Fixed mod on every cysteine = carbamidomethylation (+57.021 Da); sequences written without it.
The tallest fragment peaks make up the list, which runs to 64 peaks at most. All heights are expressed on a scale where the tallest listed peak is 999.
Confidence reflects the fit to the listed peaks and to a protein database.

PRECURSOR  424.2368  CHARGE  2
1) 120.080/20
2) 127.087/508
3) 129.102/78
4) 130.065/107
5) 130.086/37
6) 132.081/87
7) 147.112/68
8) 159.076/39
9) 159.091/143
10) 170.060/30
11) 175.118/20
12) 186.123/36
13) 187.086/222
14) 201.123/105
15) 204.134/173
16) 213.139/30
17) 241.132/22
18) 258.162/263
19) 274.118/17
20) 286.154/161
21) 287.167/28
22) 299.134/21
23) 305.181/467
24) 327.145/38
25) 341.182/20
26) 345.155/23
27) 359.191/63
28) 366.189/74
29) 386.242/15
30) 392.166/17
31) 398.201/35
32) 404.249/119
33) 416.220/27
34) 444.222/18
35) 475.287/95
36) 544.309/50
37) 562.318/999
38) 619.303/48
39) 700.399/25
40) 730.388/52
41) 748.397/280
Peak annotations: 147.11 [y1]; 204.13 [y2]; 305.18 [y3]; 404.25 [y4]; 475.29 [y5]; 562.32 [y6]; 748.40 [y7]; 286.15 [b2]; 444.22 [b4]; 129.10 [y1-H2O]; 130.09 [y1-NH3]; 186.12 [y2-H2O]; 287.17 [y3-H2O]; 386.24 [y4-H2O]; 544.31 [y6-H2O]; 730.39 [y7-H2O]; 366.19 [y7-NH3^2]; 258.16 [a2]; 159.08 [int. SA]; 201.12 [int. VT]; 274.12 [int. WS]; 327.15 [int. WSA-H2O]; 345.16 [int. WSA]; 359.19 [int. SAVT]; 159.09 [immonium W]
Top hit: VWSAVTGK (confident)
PTMs: none; Molecular formula: C39H62N10O11; Explained intensity: 74%; Protein match: F-box/WD repeat-containing protein 7 (FBXW7, Q969H0); Organism: Homo sapiens

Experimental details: The sample under study is from Homo sapiens. Protease used: trypsin. Note that fragmentation was by HCD.